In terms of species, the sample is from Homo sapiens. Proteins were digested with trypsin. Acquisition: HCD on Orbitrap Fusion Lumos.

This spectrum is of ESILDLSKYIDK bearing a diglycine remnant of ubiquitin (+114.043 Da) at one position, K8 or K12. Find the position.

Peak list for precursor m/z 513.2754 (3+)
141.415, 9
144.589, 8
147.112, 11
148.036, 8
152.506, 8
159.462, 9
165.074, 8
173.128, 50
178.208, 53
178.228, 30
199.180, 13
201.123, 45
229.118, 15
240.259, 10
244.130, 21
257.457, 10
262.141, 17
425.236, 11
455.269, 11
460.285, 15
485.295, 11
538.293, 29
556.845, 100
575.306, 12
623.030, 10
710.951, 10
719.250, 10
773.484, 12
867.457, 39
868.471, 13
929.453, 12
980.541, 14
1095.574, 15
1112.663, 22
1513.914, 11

Judged by y1 at 147.112, y2 at 262.141 and y4 at 538.293, the fit is to K8 and not to K12. Site = K8; peptide = ESILDLSK(gg)YIDK.

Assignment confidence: 99%
Peak identities: 147.11 y1, 262.14 y2, 538.29 y4, 867.46 y6, 980.54 y7, 1095.57 y8, 244.13 y2-H2O, 425.24 b4-H2O